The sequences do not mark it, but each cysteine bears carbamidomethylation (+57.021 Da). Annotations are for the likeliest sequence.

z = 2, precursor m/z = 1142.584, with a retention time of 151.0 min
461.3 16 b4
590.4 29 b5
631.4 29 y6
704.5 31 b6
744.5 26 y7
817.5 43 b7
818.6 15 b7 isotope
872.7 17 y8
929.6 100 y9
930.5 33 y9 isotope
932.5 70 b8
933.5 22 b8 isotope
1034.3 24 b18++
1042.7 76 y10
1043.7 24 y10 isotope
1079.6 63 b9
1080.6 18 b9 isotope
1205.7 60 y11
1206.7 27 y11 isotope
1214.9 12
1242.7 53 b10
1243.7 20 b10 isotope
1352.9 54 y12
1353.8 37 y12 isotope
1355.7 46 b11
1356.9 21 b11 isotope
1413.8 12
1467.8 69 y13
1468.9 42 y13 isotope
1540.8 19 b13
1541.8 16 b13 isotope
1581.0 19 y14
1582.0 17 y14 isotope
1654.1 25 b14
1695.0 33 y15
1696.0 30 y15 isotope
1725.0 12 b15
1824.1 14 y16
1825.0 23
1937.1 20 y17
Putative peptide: (-17.03)-QHVLENLDFYLGQLAENVAK (very high)
Monoisotopic mass: 2283.1535 Da
Share of listed intensity explained: 96%
Bonds covered: 14 of 19
Protein's organism: Bacillus subtilis
Observed mass: 2283.153 Da
Residues the ladder does not order: Q1-V3, E16-V18, A19-K20

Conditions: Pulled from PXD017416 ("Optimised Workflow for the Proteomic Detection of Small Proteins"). The specimen is from Bacillus subtilis subsp. subtilis str. 168. The sample: strain: 168 trp+; material: cells; extract: trypsin digest; method: LTQ Orbitrap Elite, CID. Protease for the digest: trypsin. The experiment used CID for fragmentation. The fragment scans are low resolution (about ±0.5 m/z).